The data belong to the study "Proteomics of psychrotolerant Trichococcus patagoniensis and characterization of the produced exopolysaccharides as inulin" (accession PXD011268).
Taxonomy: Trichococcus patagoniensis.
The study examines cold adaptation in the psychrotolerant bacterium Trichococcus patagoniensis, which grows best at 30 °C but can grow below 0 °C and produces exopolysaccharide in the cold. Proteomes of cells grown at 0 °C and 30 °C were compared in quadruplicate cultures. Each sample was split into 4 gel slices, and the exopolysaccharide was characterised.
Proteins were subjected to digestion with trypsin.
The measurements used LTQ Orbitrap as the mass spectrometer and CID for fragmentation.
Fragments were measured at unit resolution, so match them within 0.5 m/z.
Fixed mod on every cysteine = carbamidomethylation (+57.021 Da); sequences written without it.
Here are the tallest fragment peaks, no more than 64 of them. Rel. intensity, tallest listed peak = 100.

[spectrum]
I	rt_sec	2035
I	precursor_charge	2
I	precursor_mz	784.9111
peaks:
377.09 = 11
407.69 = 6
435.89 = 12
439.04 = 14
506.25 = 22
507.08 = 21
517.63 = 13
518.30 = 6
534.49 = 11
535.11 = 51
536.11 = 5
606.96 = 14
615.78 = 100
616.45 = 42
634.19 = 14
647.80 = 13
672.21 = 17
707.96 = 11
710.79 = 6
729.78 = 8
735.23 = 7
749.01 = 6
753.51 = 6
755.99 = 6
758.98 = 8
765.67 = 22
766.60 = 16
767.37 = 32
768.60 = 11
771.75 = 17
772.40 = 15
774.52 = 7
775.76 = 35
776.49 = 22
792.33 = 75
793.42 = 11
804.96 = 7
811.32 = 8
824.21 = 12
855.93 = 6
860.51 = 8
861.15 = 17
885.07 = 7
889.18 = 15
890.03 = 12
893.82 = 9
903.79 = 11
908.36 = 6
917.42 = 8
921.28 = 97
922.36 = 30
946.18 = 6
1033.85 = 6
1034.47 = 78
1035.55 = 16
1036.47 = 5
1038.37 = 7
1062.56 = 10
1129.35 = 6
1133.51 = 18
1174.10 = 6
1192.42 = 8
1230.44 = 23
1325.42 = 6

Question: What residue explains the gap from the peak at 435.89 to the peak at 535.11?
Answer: Observed difference: 99.22. Matching residue: valine (V). Residue mass: 99.07.

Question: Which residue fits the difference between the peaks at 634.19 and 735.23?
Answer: It works out to 101.04, which fits threonine (T) (residue mass 101.05).

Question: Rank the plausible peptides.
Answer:
1. [Gln->pyro-Glu]-QNLPVLEGTKEMAR (near certain)

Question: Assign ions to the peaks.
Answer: 377.09 is y3, 435.89 is b4, 506.25 is y4, 517.63 is y9^2+, 518.30 is b5-17, 535.11 is b5, 536.11 is b5 13C, 615.78 is y11^2+, 634.19 is y5, 672.21 is y12^2+, 735.23 is y6, 775.76 is p-18^2+, 792.33 is y7, 793.42 is y7 13C, 917.42 is b9-18, 921.28 is y8, 922.36 is y8 13C, 1034.47 is y9, 1035.55 is y9 13C, 1133.51 is y10, 1192.42 is b11, 1230.44 is y11